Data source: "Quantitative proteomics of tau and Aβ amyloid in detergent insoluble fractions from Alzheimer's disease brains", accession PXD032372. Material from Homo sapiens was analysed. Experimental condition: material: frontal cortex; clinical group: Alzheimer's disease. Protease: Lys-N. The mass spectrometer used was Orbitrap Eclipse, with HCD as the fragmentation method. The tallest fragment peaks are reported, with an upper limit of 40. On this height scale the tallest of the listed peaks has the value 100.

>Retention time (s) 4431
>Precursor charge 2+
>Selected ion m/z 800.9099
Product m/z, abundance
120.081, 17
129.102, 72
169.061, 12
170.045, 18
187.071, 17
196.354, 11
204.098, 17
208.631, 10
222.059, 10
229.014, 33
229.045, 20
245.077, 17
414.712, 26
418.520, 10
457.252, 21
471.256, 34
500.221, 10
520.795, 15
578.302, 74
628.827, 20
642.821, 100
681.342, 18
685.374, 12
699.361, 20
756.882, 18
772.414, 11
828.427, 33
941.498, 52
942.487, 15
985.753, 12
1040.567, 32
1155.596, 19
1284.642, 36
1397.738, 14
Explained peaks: y(2) 204.098, b(6) 681.342, b(7) 828.427, b(7)^2 414.712, b(8) 941.498, b(8)^2 471.256, b(9) 1040.567, b(9)^2 520.795, b(10) 1155.596, b(10)^2 578.302, b(11) 1284.642, b(11)^2 642.821, b(12) 1397.738, b(12)^2 699.361, y(2)-NH3 187.071, int DE 245.077, immonium F 120.081
Top candidate: KAALC(+57.02)HFIVDELNA, 99%
Modifications: carbamidomethylation on C5
Share of listed intensity explained: 63%
Precursor neutral mass: 1599.805 Da